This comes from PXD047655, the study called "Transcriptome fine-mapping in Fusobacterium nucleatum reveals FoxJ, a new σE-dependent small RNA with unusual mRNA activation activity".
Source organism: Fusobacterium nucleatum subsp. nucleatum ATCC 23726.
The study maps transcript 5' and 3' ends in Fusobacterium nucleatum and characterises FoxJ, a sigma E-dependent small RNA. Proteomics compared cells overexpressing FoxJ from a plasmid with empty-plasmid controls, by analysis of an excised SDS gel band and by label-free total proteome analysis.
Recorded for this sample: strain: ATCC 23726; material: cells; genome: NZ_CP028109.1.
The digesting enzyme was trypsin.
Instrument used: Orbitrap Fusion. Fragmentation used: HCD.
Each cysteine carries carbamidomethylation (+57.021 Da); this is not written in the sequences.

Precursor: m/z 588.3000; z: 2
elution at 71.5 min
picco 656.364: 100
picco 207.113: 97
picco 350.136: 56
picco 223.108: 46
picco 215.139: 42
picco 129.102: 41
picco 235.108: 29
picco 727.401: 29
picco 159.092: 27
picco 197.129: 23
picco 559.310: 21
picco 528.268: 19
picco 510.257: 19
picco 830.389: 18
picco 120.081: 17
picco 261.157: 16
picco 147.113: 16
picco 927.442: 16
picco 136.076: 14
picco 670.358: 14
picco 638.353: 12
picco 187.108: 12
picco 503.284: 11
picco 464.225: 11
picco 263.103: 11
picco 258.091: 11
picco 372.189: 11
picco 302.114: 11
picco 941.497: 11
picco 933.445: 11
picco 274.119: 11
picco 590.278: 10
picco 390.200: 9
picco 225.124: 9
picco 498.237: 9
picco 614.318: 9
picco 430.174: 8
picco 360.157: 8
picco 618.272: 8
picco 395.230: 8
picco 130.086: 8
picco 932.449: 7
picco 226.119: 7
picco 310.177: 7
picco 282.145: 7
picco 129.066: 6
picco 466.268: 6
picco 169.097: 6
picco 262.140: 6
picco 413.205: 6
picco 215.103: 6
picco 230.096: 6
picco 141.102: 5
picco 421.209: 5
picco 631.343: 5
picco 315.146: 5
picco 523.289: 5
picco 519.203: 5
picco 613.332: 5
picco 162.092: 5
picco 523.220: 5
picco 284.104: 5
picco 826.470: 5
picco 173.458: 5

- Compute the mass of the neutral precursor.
  Evaluating 2 × (m/z − 1.00728) gives 1174.585 Da.

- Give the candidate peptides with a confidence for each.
  SFDVAPPSIDK
Certainty: high

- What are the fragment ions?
  120.081 → imm F
129.102 → y1-H2O
130.086 → y1-NH3
141.102 → internal AP-CO
147.113 → y1
169.097 → internal AP
187.108 → internal DV-CO
207.113 → a2
215.103 → internal DV
235.108 → b2
262.140 → y2
263.103 → internal FD
282.145 → internal PPS
350.136 → b3
395.230 → internal PPSI
413.205 → internal PSID
510.257 → internal PPSID
559.310 → y5
638.353 → y6-H2O
656.364 → y6
727.401 → y7
826.470 → y8
941.497 → y9
Likely co-fragmented peptide: SYPCFGGVYK, 2+, precursor 589.27. Ions: y2 310.177, y4 466.268, y5 523.289, y6 670.358, y7 830.389, y8 927.442